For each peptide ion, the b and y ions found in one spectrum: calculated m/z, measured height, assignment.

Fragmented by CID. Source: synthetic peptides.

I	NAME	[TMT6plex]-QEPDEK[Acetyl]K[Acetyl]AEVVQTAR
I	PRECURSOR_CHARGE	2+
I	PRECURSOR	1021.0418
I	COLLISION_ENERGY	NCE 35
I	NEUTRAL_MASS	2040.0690
Product m/z  rel. int.  assignment
347.204  5  y3
358.229  36  b1
475.262  10  y4
487.271  90  b2
574.331  15  y5
584.324  6  b3
620.325  8  b8++
673.399  30  y6
684.846  2  b9++
699.351  100  b4
802.442  17  y7
828.394  25  b5
873.479  28  y8
898.467  2  b13++
998.499  22  b6
1043.584  17  y9
1168.605  23  b7
1213.690  23  y10
1239.642  11  b8
1342.733  45  y11
1368.684  17  b9
1457.759  4  y12
1467.753  9  b10
1554.812  43  y13
1566.821  7  b11
1683.855  6  y14
1694.880  2  b12
1795.927  7  b13
1866.965  4  b14

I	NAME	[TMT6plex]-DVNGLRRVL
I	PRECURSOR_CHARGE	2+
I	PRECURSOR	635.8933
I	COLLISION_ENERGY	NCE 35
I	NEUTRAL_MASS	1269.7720
Product m/z  rel. int.  assignment
345.197  19  b1
357.243  2  y6++
387.271  5  y3
442.761  2  b6++
444.266  2  b2
463.798  100  y8++
520.812  14  b7++
543.373  1  y4
558.308  8  b3
570.346  29  b8++
615.330  21  b4
713.478  3  y6
728.414  2  b5
827.521  1  y7
884.515  4  b6
926.589  16  y8

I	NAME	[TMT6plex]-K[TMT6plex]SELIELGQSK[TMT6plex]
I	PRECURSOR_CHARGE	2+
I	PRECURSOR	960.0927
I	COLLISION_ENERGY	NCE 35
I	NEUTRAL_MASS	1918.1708
Product m/z  rel. int.  assignment
376.276  22  y1
445.761  1  y6++
463.308  34  y2
515.339  6  b5++
558.845  3  y8++
579.860  13  b6++
587.428  47  b1
591.366  14  y3
636.402  7  b7++
648.388  67  y4
664.913  5  b8++
674.460  18  b2
728.942  8  b9++
761.472  100  y5
772.458  4  b10++
803.503  59  b3
890.514  67  y6
916.587  62  b4
1003.599  34  y7
1029.671  65  b5
1116.683  43  y8
1158.714  100  b6
1245.725  18  y9
1271.797  45  b7
1328.819  19  b8
1332.757  63  y10
1456.878  30  b9
1543.910  14  b10

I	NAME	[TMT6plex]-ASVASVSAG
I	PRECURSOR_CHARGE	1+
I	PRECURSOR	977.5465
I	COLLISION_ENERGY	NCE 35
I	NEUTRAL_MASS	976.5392
Product m/z  rel. int.  assignment
301.207  3  b1
388.239  17  b2
420.209  2  y5
487.308  34  b3
558.345  50  b4
645.377  100  b5
677.346  3  y8
744.445  92  b6
831.477  94  b7
902.514  64  b8

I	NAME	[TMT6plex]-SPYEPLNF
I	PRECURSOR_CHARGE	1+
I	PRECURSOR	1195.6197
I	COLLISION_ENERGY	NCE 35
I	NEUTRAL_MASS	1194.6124
Product m/z  rel. int.  assignment
490.266  14  y4
577.318  13  b3
619.309  1  y5
706.361  100  b4
803.414  6  b5
879.425  27  y7
916.498  21  b6
1030.541  41  b7

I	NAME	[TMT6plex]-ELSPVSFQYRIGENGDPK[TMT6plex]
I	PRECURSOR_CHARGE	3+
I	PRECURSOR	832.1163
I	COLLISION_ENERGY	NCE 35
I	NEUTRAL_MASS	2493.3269
Product m/z  rel. int.  assignment
359.213  3  b1
376.276  3  y1
472.297  5  b2
473.328  47  y2
529.788  1  y8++
559.329  5  b3
718.890  3  b10++
755.450  2  b5
759.420  2  y5
803.943  2  b12++
868.464  7  b13++
925.486  2  b14++
945.484  1  y7
953.997  1  b15++
968.510  3  y15++
989.551  1  b7
1011.510  60  b16++
1012.026  100  y16++
1068.568  4  y17++
1117.609  1  b8

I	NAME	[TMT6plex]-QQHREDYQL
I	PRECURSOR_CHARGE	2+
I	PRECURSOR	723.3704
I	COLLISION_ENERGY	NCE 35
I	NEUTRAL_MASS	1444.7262
Product m/z  rel. int.  assignment
358.229  6  b1
390.227  3  b4++
423.224  1  y3
454.749  6  b5++
486.287  3  b2
512.262  100  b6++
593.794  16  b7++
623.346  6  b3
657.823  55  b8++
667.293  51  y5
779.447  2  b4
823.394  4  y6
960.453  5  y7
1023.517  6  b6
1088.512  5  y8
1186.580  2  b7

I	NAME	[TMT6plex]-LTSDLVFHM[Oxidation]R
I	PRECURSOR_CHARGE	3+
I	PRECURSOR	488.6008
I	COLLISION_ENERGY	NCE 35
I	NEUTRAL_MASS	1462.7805
Product m/z  rel. int.  assignment
175.119  2  y1
230.110  6  y3++
303.644  12  y4++
322.154  6  y2
343.254  1  b1
353.179  7  y5++
409.721  23  y6++
444.302  3  b2
459.213  18  y3
467.234  100  y7++
531.334  1  b3
561.274  3  y9++
571.824  6  b8++
606.282  39  y4
645.342  4  b9++
646.361  38  b4
705.350  6  y5
759.445  38  b5
858.513  15  b6
1005.582  2  b7